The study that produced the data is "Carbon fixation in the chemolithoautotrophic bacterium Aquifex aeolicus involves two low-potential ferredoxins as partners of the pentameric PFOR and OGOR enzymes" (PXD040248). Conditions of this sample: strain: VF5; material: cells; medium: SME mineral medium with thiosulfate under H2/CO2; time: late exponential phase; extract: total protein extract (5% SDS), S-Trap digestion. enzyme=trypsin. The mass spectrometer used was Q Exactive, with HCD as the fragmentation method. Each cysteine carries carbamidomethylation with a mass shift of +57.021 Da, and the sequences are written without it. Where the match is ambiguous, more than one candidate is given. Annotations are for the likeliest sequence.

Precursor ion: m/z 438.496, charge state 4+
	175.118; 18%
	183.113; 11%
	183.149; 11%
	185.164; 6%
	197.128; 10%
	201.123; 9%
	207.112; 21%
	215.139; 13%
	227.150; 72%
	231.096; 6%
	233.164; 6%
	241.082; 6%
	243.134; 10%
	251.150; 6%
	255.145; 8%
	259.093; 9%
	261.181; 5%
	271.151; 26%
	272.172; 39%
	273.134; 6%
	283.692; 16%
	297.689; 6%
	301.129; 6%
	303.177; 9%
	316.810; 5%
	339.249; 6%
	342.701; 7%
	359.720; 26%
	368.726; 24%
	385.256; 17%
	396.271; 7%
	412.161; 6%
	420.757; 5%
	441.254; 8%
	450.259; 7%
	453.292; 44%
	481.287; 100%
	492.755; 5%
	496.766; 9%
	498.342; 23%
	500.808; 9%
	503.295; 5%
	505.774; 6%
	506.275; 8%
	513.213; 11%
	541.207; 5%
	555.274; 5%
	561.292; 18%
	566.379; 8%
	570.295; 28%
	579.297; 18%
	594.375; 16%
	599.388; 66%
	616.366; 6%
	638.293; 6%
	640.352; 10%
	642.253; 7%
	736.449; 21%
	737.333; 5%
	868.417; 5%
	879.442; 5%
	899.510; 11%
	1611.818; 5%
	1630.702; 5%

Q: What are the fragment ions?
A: b5 (481.287), y5 (599.388), a5 (453.292), y2 (272.172), y9-H2O^2+ (570.295), b3 (271.151), y6-H2O^2+ (359.720), y6^2+ (368.726), y4 (498.342), y6 (736.449), y9^2+ (579.297), y1 (175.118), y3 (385.256), b6 (594.375), internal TL (215.139), y7 (899.510), internal TL-H2O (197.128), internal LE (243.134), internal EE (259.093), y2-NH3 (255.145), y7-H2O^2+ (441.254), a6 (566.379), y7^2+ (450.259), internal YH (301.129), internal EE-H2O (241.082), internal YH-CO (273.134), b6^2+ (297.689), y8-H2O^2+ (505.774), internal EE-CO (231.096)

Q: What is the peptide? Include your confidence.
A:
#1 GGRPILEEYHTLIPR	high

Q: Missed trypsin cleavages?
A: The peptide contains none.

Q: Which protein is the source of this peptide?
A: Heterodisulfide reductase subunit A (hdrA, O66715), residues 38 to 52.

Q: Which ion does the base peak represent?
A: The m/z 481.287 peak is b5, meaning the first 5 residues (GGRPI), charge 1+.